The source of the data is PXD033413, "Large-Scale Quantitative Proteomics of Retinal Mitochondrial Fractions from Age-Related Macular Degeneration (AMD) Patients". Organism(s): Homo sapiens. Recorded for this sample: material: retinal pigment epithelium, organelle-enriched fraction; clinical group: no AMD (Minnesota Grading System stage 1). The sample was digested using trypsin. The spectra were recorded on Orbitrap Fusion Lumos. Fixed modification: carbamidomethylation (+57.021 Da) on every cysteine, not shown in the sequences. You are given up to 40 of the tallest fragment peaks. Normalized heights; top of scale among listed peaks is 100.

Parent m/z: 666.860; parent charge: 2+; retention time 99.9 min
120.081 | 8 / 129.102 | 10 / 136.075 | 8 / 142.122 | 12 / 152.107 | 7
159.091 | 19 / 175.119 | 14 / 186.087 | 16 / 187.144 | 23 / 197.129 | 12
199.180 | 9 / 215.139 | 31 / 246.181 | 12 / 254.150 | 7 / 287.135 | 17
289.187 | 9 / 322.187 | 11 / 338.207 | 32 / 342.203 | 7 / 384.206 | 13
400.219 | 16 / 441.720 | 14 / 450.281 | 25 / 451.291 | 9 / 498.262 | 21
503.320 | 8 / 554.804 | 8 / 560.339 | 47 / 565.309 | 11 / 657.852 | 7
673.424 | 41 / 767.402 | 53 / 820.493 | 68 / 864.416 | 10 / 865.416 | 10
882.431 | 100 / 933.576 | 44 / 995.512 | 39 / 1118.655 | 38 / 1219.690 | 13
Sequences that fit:
1. [Gln->pyro-Glu]-QLLLDTTDKFR (99%)
PTMs: cyclisation to pyroglutamate on the N-terminus | Molecular formula: C60H97N15O19 | Calculated mass: 1331.7085 Da | Matched intensity: 47% | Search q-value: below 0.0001 | Protein match: Spectrin beta chain, non-erythrocytic 2 (SPTBN2, O15020) | Position in protein: 1901-1911 | Protein's organism: Homo sapiens | Observed mass: 1331.705 Da
Peak assignments: immonium F at 120.081, y1 at 175.119, a2 at 197.129, y2 at 322.187, b3 at 338.207, internal-LLD at 342.203, y6²⁺ at 384.206, y7²⁺ at 441.720, y3 at 450.281, b4 at 451.291, y8²⁺ at 498.262, y9²⁺ at 554.804, y4 at 565.309, parent-H2O²⁺ at 657.852, y6 at 767.402, y7-H2O at 864.416, y7-H2O 13C at 865.416, y7 at 882.431, y8 at 995.512
Apparently also in the isolation window: LTGQLFLGGSIVK/2 at m/z 666.90, with b2 at 215.139, y2 at 246.181, b4 at 400.219, y5 at 503.320, y6 at 560.339, y7 at 673.424, y8 at 820.493, y9 at 933.576, y11 at 1118.655